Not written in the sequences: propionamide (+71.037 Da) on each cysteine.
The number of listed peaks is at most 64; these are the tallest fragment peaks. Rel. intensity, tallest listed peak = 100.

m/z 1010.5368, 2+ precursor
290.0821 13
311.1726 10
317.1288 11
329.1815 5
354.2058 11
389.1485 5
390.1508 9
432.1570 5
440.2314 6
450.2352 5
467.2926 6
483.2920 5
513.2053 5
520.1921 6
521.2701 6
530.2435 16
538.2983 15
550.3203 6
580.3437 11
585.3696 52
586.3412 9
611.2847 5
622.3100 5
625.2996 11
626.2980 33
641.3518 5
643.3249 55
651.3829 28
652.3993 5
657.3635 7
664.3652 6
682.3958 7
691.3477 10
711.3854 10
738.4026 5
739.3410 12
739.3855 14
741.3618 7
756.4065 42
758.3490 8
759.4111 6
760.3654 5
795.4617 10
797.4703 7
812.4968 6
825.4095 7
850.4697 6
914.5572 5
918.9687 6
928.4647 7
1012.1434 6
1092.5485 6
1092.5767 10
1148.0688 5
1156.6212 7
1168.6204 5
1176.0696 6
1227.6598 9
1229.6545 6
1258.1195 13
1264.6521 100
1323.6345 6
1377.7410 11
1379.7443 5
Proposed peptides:
1) AACVNLIPQITSIYEWK	high, 90%
Modified residues: only the fixed ones | Formula: C93H146N22O26S | Precursor mass error: +4.5 ppm | Share of listed intensity explained: 41% | Backbone bonds with an ion: 6 of 16 | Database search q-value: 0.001 | Specificity: one end was not made by the enzyme | Order not fixed by the main ion series: A1-C3, V4-N5, P8-T11, S12-I13, Y14-K17
Annotation:
b3 317.1288
b5 530.2435
y4 625.2996
b6-NH3 626.2980
b6 643.3249
b7-H2O 738.4026
b7-NH3 739.3855
b7 756.4065
y6 825.4095
y10 1264.6521
y11 1377.7410

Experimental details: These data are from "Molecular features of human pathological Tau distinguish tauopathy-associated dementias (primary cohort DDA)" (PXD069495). Organism: Homo sapiens. Recorded for this sample: material: cerebral cortex; clinical group: Alzheimer disease; extract: sarkosyl-insoluble fraction. Enzyme used for proteolysis: trypsin. Source instrument: timsTOF Pro.